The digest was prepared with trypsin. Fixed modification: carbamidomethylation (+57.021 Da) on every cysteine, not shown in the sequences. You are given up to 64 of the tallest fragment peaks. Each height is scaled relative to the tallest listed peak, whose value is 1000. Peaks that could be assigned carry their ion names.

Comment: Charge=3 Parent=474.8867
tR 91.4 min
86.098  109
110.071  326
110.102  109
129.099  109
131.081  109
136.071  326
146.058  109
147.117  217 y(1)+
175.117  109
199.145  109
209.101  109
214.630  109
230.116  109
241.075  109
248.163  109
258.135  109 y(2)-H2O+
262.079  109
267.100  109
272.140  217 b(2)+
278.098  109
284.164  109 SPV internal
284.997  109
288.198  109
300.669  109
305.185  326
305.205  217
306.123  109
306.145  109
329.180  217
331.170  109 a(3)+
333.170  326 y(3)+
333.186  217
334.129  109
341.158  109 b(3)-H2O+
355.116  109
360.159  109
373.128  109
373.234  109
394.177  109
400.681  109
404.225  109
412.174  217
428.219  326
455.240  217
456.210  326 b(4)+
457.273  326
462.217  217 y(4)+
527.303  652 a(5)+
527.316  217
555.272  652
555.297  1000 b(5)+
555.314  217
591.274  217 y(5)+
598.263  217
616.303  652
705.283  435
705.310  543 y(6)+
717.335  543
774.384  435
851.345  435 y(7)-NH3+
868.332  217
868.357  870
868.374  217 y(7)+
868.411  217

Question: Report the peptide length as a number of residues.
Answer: The peptide is 12 residues long.

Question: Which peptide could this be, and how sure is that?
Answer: RDSPVYNEEGEK
Estimated probability: 0.99

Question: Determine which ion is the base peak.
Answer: You are looking at b(5)+ at m/z 555.297, which corresponds to the first 5 residues (RDSPV), charge 1+.

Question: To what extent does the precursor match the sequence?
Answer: The m/z should be 474.8880 in theory, so the error is -2.8 ppm.

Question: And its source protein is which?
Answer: Cobalt-zinc-cadmium resistance protein (NCTC13094_00981, A0A377RRZ7, Helicobacter pylori), residues 235 to 246; number of other genes with the same peptide: 31.

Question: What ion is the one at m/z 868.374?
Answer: Ion y(7)+ is the peak at m/z 868.374: the last 7 residues (YNEEGEK), charge 1+.